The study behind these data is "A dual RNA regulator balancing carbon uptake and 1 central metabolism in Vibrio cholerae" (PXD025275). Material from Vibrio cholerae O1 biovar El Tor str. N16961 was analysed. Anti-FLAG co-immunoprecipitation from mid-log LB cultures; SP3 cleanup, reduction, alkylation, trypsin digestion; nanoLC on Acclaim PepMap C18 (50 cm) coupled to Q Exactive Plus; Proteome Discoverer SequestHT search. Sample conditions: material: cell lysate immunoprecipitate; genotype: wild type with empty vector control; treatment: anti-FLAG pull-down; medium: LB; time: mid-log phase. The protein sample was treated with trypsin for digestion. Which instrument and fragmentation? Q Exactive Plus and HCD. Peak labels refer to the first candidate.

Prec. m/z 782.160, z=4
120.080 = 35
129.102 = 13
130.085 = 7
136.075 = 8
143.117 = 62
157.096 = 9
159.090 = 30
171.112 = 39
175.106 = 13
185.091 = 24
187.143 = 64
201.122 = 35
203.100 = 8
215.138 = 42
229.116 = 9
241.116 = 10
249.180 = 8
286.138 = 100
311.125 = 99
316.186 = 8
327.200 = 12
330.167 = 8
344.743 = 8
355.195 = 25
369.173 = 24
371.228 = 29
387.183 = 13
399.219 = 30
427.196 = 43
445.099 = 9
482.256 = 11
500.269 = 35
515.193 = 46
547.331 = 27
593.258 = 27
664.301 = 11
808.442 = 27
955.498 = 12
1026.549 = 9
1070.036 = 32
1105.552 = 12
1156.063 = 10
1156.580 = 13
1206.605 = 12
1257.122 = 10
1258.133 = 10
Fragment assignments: 120.080 is imm F, 129.102 is y1-18, 130.085 is y1-17, 143.117 is a2, 171.112 is b2, 175.106 is internal TT-28, 185.091 is internal TT-18, 187.143 is internal IT-28, 201.122 is internal LD-28, 203.100 is internal TT, 215.138 is internal IT, 229.116 is internal LD, 286.138 is b3, 316.186 is internal TIT, 371.228 is a4, 399.219 is b4, 482.256 is b5-18, 500.269 is b5, 547.331 is y4, 808.442 is y6, 955.498 is y7, 1026.549 is y8, 1070.036 is y19^2, 1105.552 is y20^2, 1156.063 is y21^2, 1206.605 is y22^2, 1257.122 is y23^2
Possible sequences: {"GLDITITTTAGTDEEGRALLAAFNFPFRK": "highly likely"}
Modifications: none; Monoisotopic mass: 3124.6193 Da; Bond coverage: 13 of 28; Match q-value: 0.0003; Protein match: Large ribosomal subunit protein uL5 (rplE, Q9KNZ6); Position in protein: 151-179; Organism: Vibrio cholerae